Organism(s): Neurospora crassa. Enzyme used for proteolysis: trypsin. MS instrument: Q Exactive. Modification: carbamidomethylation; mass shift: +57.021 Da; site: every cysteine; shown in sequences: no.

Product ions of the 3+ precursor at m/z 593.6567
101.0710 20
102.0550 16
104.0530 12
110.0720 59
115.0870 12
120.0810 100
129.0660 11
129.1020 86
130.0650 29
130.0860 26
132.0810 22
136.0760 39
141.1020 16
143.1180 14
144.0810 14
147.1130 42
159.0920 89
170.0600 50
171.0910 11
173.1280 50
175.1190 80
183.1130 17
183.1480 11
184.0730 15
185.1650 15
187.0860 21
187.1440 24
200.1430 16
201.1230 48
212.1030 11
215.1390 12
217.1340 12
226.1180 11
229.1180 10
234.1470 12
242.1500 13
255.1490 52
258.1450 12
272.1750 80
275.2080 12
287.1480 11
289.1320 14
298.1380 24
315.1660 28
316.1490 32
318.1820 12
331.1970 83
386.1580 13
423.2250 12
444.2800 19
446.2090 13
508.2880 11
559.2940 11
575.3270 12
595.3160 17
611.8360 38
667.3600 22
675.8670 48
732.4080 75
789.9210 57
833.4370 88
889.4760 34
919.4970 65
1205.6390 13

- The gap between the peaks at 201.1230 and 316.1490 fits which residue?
  For a gap of 115.0260, the match is aspartate (D), with residue mass 115.0269.

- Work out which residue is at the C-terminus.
  Arginine, R.

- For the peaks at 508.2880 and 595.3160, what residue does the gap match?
  Here the gap is 87.0280, a match for serine (S) with its residue mass of 87.0320.

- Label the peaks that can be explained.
  175.1190 is y1 +R | 508.2880 is y4 +SFV | 595.3160 is y5 +S | 919.4970 is y8 +PNI | 611.8360 is y10++ +FR | 675.8670 is y11++ +Q | 732.4080 is y12++ +L | 789.9210 is y13++ +D | 833.4370 is y14++ +S | 201.1230 is b2 +LS | 316.1490 is b3 +D | 1205.6390 is y10-NH3 | 183.1130 is b2-H2O | 298.1380 is b3-H2O | 173.1280 is a2 | 212.1030 is internal PN | 229.1180 is internal DL | 242.1500 is internal LQ | 315.1660 is internal NIS | 101.0710 is Imm-Q | 120.0810 is Imm-F

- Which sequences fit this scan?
  * LSDLQFRPNISSFVR - high

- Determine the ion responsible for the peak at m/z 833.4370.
  The peak at m/z 833.4370 is y14++: the last 14 residues (SDLQFRPNISSFVR), charge 2+.

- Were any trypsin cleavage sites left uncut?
  The peptide contains none.